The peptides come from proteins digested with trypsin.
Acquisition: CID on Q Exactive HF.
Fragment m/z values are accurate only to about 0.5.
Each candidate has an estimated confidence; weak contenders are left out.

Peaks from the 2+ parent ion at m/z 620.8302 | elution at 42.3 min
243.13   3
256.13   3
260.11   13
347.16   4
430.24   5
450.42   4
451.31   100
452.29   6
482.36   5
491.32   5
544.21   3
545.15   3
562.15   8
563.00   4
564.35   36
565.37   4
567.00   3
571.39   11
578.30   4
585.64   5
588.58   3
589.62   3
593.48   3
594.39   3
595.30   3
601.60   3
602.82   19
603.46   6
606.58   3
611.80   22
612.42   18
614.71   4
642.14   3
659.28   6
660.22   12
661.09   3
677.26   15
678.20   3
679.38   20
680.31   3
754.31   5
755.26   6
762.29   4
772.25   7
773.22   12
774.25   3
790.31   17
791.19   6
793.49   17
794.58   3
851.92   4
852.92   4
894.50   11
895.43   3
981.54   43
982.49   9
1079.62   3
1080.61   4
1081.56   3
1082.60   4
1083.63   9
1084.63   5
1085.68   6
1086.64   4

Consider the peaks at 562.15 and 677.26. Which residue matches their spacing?
Taking the difference yields 115.11, in agreement with aspartate (D), residue mass 115.03.

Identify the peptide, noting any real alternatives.
VC[+57.0215]STNDLK[+304.2071], 99%

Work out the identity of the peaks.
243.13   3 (n/a)
256.13   3 (n/a)
260.11   13 (b2+)
347.16   4 (b3+)
430.24   5 (b4-H2O+)
450.42   4 (n/a)
451.31   100 (y1+)
452.29   6 (y1+ M+1)
482.36   5 (n/a)
491.32   5 (y6++)
544.21   3 (b5-H2O+)
545.15   3 (n/a)
562.15   8 (b5+)
563.00   4 (b5+ M+1)
564.35   36 (y2+)
565.37   4 (y2+ M+1)
567.00   3 (n/a)
571.39   11 (y7++)
578.30   4 (n/a)
585.64   5 (n/a)
588.58   3 (n/a)
589.62   3 (n/a)
593.48   3 (n/a)
594.39   3 (n/a)
595.30   3 (n/a)
601.60   3 (n/a)
602.82   19 (n/a)
603.46   6 (n/a)
606.58   3 (n/a)
611.80   22 (p-H2O++)
612.42   18 (n/a)
614.71   4 (n/a)
642.14   3 (n/a)
659.28   6 (b6-H2O+)
660.22   12 (b6-NH3+)
661.09   3 (b6-NH3+ M+1)
677.26   15 (b6+)
678.20   3 (b6+ M+1)
679.38   20 (y3+)
680.31   3 (y3+ M+1)
754.31   5 (n/a)
755.26   6 (n/a)
762.29   4 (a7+)
772.25   7 (b7-H2O+)
773.22   12 (b7-NH3+)
774.25   3 (b7-NH3+ M+1)
790.31   17 (b7+)
791.19   6 (b7+ M+1)
793.49   17 (y4+)
794.58   3 (y4+ M+1)
851.92   4 (n/a)
852.92   4 (n/a)
894.50   11 (y5+)
895.43   3 (y5+ M+1)
981.54   43 (y6+)
982.49   9 (y6+ M+1)
1079.62   3 (n/a)
1080.61   4 (n/a)
1081.56   3 (n/a)
1082.60   4 (n/a)
1083.63   9 (n/a)
1084.63   5 (n/a)
1085.68   6 (n/a)
1086.64   4 (n/a)

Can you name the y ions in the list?
y1, y2, y3, y4, y5, y6 and y7.